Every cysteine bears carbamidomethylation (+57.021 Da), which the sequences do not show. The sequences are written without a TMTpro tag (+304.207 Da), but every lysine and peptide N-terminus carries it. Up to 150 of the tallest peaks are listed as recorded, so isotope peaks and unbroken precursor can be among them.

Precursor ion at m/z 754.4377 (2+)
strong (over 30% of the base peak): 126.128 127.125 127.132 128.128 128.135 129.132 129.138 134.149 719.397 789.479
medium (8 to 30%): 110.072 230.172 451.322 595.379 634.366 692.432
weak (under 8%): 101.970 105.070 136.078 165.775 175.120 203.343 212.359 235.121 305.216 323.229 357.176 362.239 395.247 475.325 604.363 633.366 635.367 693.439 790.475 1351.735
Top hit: GLEDPPGSK
Confidence: near certain, 99%
Alternative assignments: nothing close
Molecular formula: C54[13C]14H112N12[15N]4O21 | Theoretical neutral mass: 1506.8539 Da | Error: +4.6 ppm | Intensity explained: 88% | Bond coverage: 7 of 8 | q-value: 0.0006 | Taxon: Mus musculus
Assignments: 451.322 y1, 595.379 y3, 692.432 y4, 789.479 y5, 395.247 y5++, 362.239 b1, 475.325 b2, 604.363 b3, 719.397 b4, 305.216 tag ion, 126.128 reporter ion, 127.125 reporter ion, 127.132 reporter ion, 128.128 reporter ion, 128.135 reporter ion, 129.132 reporter ion, 129.138 reporter ion, 134.149 reporter ion, 693.439 y4 isotope, 790.475 y5 isotope

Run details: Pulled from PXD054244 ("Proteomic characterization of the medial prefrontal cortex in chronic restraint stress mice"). The sample was taken from Mus musculus. Sample details: material: medial prefrontal cortex. Proteins were digested with trypsin. Measurements were performed with Orbitrap Fusion Lumos as the instrument.